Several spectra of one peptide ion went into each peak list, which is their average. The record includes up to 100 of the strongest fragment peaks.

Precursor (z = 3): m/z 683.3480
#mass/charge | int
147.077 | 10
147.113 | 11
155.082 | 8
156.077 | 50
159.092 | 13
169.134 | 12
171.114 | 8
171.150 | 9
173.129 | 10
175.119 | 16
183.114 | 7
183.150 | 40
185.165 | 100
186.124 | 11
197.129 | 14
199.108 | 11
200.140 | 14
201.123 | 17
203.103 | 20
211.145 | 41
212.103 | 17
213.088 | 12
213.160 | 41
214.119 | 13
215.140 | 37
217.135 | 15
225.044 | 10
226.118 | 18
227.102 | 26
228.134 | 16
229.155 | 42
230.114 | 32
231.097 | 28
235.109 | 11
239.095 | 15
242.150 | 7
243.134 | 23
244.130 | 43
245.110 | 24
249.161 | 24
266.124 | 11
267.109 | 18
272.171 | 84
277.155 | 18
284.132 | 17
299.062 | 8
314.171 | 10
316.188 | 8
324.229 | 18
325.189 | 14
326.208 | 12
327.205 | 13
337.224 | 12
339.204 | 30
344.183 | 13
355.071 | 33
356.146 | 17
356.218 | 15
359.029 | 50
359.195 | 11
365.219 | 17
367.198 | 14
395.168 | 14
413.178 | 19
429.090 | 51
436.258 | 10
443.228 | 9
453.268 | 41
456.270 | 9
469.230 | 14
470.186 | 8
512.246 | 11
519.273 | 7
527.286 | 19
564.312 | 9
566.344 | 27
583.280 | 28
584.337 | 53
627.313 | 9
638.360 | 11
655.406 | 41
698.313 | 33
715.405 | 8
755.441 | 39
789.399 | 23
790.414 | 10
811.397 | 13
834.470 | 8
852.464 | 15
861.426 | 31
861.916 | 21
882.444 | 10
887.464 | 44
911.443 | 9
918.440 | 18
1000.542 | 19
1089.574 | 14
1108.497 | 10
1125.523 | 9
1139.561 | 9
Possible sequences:
#1 LVNPEELKQDAIDAVEQH, 0.99
Calculated monoisotopic mass: 2047.0222 Da | Explained intensity: 28% | Backbone bonds with an ion: 12 of 17 | Source protein: ATP-dependent protease ATPase subunit HslU (hslU, P0A6H5) | Location: 233-250 | Order not shown by the fragments: L1-V2, P4-L7, Q9-D10
Labelled peaks: 156.077 = y1; 185.165 = a2; 213.160 = b2; 266.124 = y2-H2O; 267.109 = y2-NH3; 284.132 = y2; 327.205 = b3; 356.146 = PEE internal; 395.168 = y3-H2O; 413.178 = y3; 443.228 = KQDA internal; 453.268 = b8-H2O 2+; 469.230 = PEEL internal; 470.186 = NPEE internal; 512.246 = y4; 583.280 = y5; 627.313 = y11 2+; 698.313 = y6; 811.397 = y7; 861.426 = y15 2+; 861.916 = y15 2+ 13C; 882.444 = y8; 918.440 = y16 2+; 1108.497 = y10-NH3; 1125.523 = y10

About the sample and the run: The biological source of the sample is Escherichia coli. Acquired with HCD fragmentation.